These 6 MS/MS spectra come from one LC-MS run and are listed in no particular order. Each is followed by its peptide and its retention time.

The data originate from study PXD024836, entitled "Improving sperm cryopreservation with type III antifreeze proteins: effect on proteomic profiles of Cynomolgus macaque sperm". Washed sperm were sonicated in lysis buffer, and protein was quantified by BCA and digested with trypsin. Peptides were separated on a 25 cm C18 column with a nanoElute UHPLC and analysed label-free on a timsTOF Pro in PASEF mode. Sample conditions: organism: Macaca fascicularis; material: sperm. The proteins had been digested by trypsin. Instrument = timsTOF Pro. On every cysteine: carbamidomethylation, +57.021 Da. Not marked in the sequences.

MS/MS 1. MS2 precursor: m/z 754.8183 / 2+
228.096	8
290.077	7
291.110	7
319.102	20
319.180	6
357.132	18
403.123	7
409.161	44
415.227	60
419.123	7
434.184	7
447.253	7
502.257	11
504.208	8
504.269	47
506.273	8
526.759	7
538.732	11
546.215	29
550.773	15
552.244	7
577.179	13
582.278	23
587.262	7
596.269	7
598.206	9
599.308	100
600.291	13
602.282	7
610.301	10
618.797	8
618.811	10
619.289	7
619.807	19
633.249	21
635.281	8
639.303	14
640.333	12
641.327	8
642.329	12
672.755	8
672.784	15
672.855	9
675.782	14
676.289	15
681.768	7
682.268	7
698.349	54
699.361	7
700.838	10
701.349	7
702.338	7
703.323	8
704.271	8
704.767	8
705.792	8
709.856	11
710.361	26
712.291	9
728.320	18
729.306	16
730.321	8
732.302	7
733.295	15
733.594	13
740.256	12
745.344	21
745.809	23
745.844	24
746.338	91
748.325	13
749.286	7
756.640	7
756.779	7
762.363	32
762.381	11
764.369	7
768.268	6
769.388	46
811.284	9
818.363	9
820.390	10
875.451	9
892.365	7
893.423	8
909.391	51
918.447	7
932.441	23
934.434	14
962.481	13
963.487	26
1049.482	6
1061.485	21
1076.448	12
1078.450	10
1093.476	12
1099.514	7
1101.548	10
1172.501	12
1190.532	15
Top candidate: TGCEEYAGHGQATK (almost certain)
Matched peaks: 291.110 (a_3); 319.102 (b_3); 447.253 (y_4); 504.269 (y_5); 577.179 (b_5); 587.262 (y_11-NH3 2+); 641.327 (y_6); 672.755 (b_13-H2O 2+); 675.782 (y_12 2+); 676.289 (y_12 2+ 13C); 681.768 (b_13 2+); 682.268 (b_13 2+ 13C); 698.349 (y_7); 740.256 (b_6); 745.809 (parent-H2O 2+); 769.388 (y_8); 811.284 (b_7); 932.441 (y_9); 1061.485 (y_10); 1172.501 (y_11-H2O); 1190.532 (y_11)
Elution time: 5.3 minutes

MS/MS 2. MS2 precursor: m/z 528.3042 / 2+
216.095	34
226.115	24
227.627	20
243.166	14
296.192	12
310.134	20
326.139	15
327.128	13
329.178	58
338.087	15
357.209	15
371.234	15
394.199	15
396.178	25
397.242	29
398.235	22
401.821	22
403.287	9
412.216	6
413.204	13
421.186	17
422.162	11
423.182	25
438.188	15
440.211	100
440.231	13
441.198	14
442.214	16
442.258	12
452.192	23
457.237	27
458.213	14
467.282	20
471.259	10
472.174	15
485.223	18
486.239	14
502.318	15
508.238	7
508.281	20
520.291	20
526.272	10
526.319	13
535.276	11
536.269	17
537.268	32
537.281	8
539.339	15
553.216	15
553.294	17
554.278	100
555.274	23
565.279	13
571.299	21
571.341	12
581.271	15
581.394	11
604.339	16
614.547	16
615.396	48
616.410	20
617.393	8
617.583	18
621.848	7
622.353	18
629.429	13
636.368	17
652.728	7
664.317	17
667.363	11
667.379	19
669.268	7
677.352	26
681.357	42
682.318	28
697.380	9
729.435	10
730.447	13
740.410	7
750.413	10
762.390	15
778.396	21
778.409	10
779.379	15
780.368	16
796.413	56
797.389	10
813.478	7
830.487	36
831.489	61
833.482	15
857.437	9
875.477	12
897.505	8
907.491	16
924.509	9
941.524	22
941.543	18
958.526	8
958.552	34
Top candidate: PQTNLLELK (almost certain)
Matched peaks: 226.115 (b_2); 243.166 (y_2-NH3); 310.134 (b_3-NH3); 371.234 (y_3-H2O); 441.198 (b_4); 471.259 (y_8-NH3 2+); 502.318 (y_4); 536.269 (b_5-H2O); 537.268 (b_5-NH3); 554.278 (b_5); 615.396 (y_5); 667.379 (b_6); 729.435 (y_6); 778.409 (b_7-H2O); 779.379 (b_7-NH3); 796.413 (b_7); 813.478 (y_7-NH3); 830.487 (y_7); 941.524 (y_8-NH3); 958.552 (y_8)
Elution time: 29.6 minutes

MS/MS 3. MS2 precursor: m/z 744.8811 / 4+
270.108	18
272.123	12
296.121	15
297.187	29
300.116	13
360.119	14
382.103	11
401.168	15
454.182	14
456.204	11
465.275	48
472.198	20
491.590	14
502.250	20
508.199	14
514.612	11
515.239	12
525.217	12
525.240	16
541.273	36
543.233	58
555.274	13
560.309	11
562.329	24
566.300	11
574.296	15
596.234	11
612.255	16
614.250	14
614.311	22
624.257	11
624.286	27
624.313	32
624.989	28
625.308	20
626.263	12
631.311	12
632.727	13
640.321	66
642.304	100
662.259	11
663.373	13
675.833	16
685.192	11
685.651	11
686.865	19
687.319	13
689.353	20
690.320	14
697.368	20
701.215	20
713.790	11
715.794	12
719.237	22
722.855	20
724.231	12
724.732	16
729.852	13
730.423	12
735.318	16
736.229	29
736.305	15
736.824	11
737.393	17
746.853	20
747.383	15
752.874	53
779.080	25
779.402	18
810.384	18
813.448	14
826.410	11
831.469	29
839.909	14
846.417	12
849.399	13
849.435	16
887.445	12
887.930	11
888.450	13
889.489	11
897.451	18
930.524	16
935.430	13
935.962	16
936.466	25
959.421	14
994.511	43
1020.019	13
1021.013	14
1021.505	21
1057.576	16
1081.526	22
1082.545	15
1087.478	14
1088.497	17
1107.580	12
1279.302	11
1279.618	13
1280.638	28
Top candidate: SPDTAAVPAKPAPPATPGAPTSPAEHNWLK (almost certain)
Matched peaks: 272.123 (a_3); 297.187 (internal PAK); 300.116 (b_3); 401.168 (b_4); 454.182 (b_5-H2O); 456.204 (internal PDTAA); 465.275 (internal PAKPA); 472.198 (b_5); 502.250 (y_14 3+); 515.239 (a_6); 525.217 (b_6-H2O); 541.273 (y_9 2+); 543.233 (b_6); 555.274 (internal PDTAAV); 560.309 (y_4); 562.329 (internal PAKPAP); 614.311 (a_7); 624.286 (b_7-H2O); 624.313 (y_18 3+); 631.311 (y_11-H2O 2+); 640.321 (y_11 2+); 642.304 (b_7); 675.833 (y_12 2+); 697.368 (y_5); 752.874 (y_14 2+); 779.080 (y_23 3+); 810.384 (b_9); 826.410 (y_6); 849.435 (b_19 2+); 887.445 (y_17 2+); 897.451 (y_7); 935.962 (y_18 2+); 936.466 (y_18 2+ 13C); 994.511 (y_8); 1020.019 (y_20 2+); 1081.526 (y_9); 1279.618 (y_11)
Elution time: 33.3 minutes

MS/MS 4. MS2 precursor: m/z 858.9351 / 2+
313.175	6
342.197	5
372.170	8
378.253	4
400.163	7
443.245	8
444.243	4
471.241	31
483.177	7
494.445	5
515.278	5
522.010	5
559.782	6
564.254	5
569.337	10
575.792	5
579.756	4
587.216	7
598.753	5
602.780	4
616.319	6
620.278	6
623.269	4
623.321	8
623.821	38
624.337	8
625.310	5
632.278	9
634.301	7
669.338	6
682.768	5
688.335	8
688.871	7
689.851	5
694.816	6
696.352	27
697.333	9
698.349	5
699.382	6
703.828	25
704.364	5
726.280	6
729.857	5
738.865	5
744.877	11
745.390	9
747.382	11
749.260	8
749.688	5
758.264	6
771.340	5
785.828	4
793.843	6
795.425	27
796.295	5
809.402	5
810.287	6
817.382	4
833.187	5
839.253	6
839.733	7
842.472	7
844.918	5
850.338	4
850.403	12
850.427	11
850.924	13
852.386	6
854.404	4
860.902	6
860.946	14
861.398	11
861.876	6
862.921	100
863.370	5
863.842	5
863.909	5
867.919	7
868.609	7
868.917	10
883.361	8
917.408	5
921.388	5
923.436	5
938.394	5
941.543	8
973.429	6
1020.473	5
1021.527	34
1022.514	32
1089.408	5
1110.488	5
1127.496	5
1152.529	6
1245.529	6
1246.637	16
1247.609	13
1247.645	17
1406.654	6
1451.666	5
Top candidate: VEIEPQPQ(+0.98)PEPTPVR (highly likely)
Matched peaks: 342.197 (b_3); 372.170 (internal EIE); 443.245 (a_4); 471.241 (b_4); 569.337 (y_5); 623.821 (y_11 2+); 688.335 (y_12 2+); 696.352 (b_6); 744.877 (y_13 2+); 795.425 (y_7); 809.402 (y_14 2+); 850.427 (parent-NH3 2+); 850.924 (parent-NH3 2+ 13C); 1021.527 (y_9); 1246.637 (y_11); 1247.645 (y_11 13C)
Elution time: 28.0 minutes

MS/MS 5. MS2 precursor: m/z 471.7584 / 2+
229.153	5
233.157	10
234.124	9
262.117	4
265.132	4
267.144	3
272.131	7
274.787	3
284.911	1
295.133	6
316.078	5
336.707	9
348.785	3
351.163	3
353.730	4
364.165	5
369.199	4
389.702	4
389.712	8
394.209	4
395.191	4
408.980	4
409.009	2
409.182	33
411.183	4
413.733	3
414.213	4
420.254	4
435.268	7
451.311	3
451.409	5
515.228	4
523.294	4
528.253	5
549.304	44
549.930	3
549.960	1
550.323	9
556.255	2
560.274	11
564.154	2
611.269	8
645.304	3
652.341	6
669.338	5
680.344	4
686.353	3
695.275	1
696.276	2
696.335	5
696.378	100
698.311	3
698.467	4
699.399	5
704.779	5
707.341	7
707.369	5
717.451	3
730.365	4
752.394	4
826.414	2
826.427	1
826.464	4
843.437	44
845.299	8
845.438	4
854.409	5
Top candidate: VFFNFIR (highly likely)
Matched peaks: 394.209 (b_3); 409.182 (internal FFN); 435.268 (y_3); 549.304 (y_4); 696.378 (y_5); 826.427 (y_6-NH3); 843.437 (y_6)
Elution time: 53.4 minutes

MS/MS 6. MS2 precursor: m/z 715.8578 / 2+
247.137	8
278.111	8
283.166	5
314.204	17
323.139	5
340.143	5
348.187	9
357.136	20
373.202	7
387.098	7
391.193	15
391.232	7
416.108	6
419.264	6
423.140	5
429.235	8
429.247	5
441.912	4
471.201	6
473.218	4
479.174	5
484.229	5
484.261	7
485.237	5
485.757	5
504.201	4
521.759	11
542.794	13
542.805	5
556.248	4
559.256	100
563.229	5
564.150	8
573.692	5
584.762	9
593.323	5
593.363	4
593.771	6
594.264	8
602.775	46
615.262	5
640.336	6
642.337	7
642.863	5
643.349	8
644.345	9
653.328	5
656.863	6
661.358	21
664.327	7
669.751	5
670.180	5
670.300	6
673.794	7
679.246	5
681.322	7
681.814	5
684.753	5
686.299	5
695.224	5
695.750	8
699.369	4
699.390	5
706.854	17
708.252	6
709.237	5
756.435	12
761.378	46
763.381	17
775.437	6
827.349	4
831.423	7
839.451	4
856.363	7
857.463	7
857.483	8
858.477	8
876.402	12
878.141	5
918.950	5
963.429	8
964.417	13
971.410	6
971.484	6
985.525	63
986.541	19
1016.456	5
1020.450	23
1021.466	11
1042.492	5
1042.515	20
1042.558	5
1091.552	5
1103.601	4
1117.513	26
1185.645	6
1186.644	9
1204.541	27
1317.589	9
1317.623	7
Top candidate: ILSPGSDPASDLMK (almost certain)
Matched peaks: 314.204 (b_3); 357.136 (internal PGSD); 391.232 (y_3); 473.218 (y_9-H2O 2+); 559.256 (y_11 2+); 593.771 (y_12-H2O 2+); 594.264 (y_12-NH3 2+); 602.775 (y_12 2+); 664.327 (y_6); 706.854 (parent-H2O 2+); 761.378 (y_7); 876.402 (y_8); 963.429 (y_9); 1020.450 (y_10); 1117.513 (y_11); 1204.541 (y_12); 1317.623 (y_13)
Elution time: 39.6 minutes